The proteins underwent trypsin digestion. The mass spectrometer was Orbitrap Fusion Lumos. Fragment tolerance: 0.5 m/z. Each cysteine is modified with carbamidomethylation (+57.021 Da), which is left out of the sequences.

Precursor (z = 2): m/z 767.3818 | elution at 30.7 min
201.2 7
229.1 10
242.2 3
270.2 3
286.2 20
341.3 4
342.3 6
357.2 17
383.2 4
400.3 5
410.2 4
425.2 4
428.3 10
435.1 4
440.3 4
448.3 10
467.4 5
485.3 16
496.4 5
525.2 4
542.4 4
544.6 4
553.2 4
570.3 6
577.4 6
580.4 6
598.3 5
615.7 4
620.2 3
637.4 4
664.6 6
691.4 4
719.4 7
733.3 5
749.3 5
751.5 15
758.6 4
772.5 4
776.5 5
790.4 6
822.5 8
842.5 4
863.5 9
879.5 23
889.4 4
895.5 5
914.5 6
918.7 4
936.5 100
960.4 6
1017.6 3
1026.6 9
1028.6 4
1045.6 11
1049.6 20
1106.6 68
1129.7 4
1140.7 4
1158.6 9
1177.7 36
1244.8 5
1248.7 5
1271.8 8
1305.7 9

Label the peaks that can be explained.
  448.3 y4
  577.4 y5
  751.5 y7
  822.5 y8
  879.5 y9
  440.3 y9^2
  936.5 y10
  1049.6 y11
  1106.6 y12
  1177.7 y13
  1248.7 y14
  1305.7 y15
  229.1 b2
  286.2 b3
  357.2 b4
  428.3 b5
  485.3 b6
  598.3 b7
  410.2 b5-H2O
  467.4 b6-H2O
  580.4 b7-H2O
  637.4 b8-H2O
  400.3 a5
  570.3 a7
  842.5 a11
  758.6 precursor-H2O^2

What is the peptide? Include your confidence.
DLGAAGLGGASSEMVAK
Assignment confidence: 99%
Alternative assignments: nothing close

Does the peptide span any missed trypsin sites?
Missed sites: 0.

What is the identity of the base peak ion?
The peak at m/z 936.5 is y10: the last 10 residues (GGASSEMVAK), charge 1+.